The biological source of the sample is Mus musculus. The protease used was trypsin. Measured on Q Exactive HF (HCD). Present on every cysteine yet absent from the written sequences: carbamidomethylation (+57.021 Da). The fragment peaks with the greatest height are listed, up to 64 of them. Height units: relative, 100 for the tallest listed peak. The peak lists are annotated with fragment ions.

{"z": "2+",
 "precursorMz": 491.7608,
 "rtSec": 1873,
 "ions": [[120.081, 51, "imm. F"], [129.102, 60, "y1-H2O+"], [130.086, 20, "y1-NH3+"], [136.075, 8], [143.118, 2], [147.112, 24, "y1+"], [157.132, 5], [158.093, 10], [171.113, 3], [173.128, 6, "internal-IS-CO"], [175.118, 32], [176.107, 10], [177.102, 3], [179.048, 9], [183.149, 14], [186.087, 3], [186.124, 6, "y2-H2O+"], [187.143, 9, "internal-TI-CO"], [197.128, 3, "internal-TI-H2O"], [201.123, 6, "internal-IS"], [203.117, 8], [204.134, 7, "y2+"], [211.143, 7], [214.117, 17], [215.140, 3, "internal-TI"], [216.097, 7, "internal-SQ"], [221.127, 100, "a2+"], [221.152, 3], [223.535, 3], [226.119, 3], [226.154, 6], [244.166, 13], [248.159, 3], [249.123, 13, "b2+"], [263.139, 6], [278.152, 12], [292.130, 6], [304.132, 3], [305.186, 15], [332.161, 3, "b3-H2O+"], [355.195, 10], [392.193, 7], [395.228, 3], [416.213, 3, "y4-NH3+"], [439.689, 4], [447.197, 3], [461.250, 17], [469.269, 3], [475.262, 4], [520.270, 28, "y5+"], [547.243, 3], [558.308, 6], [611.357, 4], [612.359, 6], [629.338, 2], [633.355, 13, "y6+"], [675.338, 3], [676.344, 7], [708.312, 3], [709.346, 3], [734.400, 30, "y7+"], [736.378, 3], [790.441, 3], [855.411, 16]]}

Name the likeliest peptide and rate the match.
* TFTISQTGK [confident]

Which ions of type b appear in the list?
b2.

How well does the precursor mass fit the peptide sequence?
Since the calculated m/z is 491.7638, the error works out to -6.2 ppm.